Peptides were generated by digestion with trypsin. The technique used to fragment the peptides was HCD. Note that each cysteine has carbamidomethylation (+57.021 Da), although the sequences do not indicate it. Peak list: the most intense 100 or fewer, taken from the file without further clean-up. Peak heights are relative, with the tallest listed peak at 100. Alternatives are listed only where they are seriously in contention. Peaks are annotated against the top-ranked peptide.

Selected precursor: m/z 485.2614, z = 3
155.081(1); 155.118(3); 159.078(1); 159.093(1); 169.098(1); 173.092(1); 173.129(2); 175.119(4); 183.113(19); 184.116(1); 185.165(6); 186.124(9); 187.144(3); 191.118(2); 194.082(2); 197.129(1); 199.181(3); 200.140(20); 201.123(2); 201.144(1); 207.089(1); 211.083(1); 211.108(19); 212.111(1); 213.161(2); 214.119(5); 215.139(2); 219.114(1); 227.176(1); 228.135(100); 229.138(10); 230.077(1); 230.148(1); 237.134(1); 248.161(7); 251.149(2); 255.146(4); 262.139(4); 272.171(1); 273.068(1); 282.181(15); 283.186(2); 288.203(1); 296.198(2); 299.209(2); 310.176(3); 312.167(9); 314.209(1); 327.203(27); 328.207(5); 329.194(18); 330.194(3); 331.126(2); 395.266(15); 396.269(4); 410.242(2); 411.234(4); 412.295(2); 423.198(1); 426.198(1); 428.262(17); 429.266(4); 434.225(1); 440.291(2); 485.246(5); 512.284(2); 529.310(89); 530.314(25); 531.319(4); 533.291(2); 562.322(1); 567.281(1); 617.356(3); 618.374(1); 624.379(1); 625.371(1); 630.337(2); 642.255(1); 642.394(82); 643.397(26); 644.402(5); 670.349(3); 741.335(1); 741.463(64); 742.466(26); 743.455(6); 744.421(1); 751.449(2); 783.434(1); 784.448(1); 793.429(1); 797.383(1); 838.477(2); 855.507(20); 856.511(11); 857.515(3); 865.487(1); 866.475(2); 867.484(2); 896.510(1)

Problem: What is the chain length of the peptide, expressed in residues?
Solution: A total of 13 residues.

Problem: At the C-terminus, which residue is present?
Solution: Lysine (K).

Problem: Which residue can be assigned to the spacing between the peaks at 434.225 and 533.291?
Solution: The step is 99.066; valine (V) has residue mass 99.068 and matches it.

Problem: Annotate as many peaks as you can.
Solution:
* 173.09 = y3-H2O^2+
* 200.14 = a2
* 201.14 = a2 isotope
* 211.11 = b2-NH3
* 212.11 = b2-NH3 isotope
* 228.14 = b2
* 229.14 = b2 isotope
* 230.15 = y2-H2O
* 248.16 = y2
* 331.13 = internal-DNT
* 423.20 = internal-HVAD
* 434.23 = y4
* 533.29 = y5
* 670.35 = y6
* 783.43 = y7
* 896.51 = y8

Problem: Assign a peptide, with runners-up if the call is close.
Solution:
1) NIDNTLIHVADTK, firm, 99%
Probable second peptide in the scan: LNVITVGPR, charge 2, m/z 484.80; its peaks: y1 175.12, y2 272.17, b3 327.20, y3 329.19, y4 428.26, y5 529.31, y6 642.39, y7 741.46, y8 855.51